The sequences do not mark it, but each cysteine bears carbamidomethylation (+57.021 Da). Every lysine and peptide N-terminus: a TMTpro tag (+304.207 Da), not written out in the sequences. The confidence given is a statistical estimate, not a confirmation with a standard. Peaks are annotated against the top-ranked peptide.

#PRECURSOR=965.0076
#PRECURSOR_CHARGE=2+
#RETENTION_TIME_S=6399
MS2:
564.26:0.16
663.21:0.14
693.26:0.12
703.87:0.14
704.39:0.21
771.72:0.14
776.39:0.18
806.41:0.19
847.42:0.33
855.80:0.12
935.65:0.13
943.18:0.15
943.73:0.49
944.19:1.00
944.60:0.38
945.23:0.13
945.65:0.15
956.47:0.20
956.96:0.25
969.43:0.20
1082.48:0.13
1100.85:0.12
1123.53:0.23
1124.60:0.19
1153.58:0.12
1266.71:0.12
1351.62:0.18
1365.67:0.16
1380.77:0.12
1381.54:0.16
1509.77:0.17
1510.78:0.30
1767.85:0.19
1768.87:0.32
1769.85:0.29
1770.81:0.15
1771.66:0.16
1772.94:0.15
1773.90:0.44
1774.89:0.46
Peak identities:
- 564.26: y4
- 693.26: y5
- 806.41: y6
- 969.43: y7
- 1082.48: y8
- 1153.58: y9
- 1266.71: y10
- 1380.77: y11
- 1509.77: y12
- 663.21: b3
- 776.39: b4
- 847.42: b5
- 1123.53: b7
- 1365.67: b9
- 956.96: prec-NH3 2+
- 1124.60: b7 isotope
Leading candidate: DENLALYIENQFR (confidence 99%)
Formula: C80[13C]7H134N20[15N]2O27
Precursor mass error: +2.2 ppm
Intensity explained: 31%
Backbone bonds with an ion: 9 of 12
Measured neutral mass: 1928.001 Da
Order not fixed by the main ion series: N10-R13

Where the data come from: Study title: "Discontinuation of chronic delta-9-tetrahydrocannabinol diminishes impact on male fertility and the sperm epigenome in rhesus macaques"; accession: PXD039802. The sample was taken from Macaca mulatta. The sample: run type: fraction series; material: seminal fluid; mixed conditions: pre-THC, moderate THC, heavy THC and post-discontinuation samples plus pooled reference. Digestion enzyme: trypsin. Instrument used: Orbitrap Fusion. Fragments were measured at unit resolution, so match them within 0.5 m/z.